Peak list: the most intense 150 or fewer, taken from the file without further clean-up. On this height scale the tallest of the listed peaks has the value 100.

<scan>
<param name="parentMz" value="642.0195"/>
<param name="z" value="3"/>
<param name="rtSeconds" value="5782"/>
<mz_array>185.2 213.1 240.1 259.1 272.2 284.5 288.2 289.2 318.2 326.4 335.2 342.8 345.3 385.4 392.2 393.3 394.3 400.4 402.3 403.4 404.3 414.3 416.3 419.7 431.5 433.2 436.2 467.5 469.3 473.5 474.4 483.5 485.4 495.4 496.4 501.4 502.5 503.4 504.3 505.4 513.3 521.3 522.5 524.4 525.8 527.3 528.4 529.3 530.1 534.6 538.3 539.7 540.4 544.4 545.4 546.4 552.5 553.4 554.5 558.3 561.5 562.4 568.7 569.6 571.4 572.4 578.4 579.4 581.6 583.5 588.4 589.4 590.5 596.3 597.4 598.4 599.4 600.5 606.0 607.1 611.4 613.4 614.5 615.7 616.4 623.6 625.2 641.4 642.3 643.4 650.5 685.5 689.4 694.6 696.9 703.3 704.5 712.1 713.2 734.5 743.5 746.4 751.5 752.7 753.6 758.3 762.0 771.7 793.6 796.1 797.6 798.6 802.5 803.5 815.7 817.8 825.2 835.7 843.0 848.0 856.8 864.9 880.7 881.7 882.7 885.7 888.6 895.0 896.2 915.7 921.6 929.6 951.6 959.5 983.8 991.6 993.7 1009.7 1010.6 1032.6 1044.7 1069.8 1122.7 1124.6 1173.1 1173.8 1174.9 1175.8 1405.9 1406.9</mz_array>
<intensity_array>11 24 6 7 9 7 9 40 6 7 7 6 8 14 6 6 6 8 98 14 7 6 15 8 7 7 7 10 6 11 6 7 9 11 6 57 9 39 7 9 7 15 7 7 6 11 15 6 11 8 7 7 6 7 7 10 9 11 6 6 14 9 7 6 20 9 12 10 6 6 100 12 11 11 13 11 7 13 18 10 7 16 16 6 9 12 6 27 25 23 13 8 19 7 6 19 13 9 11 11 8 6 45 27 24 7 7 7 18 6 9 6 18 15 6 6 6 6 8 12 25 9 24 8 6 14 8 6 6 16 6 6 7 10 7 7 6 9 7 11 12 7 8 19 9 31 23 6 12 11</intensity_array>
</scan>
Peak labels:
289.2	y(2)
402.3	y(3)
501.4	y(4)
751.5	y(6)
1009.7	y(8)
505.4	y(8) 2+
1122.7	y(9)
856.8	y(14) 2+
213.1	b(2)
326.4	b(3)
473.5	b(4)
689.4	b(6)
802.5	b(7)
915.7	b(8)
1044.7	b(9)
1173.8	b(10)
272.2	y(2)-NH3
185.2	a(2)
588.4	y(5) or b(5)
403.4	y(3) iso1
502.5	y(4) iso1
752.7	y(6) iso1
1010.6	y(8) iso1
1174.9	b(10) iso1
Proposed sequence: IVLFDTLLEEYSVLNR (99%)
Mods: none | Chemical formula: C89H142N20O27 | Calculated mass: 1923.0353 Da | Precursor error: +0.7 ppm | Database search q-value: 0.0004 | Taxon: Ovis aries | Order not shown by the fragments: I1-V2, D5-T6, Y11-S12, N15-R16

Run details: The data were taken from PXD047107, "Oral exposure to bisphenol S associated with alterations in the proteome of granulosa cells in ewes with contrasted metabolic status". Sample from Ovis aries. The study examines how chronic oral bisphenol S exposure (0 or 50 µg/kg/day) affects the granulosa cell proteome of ewes on restricted or well-fed diets, in a 2x2 design with 4 pooled biological replicates per group. Recorded for this sample: strain: Ile-de-France; material: granulosa cells from preovulatory follicles; fraction: gel band 3. The digestion used trypsin. What were the spectra measured on? LTQ Orbitrap Velos. Fragment masses are of low resolution, good to about 0.5 m/z.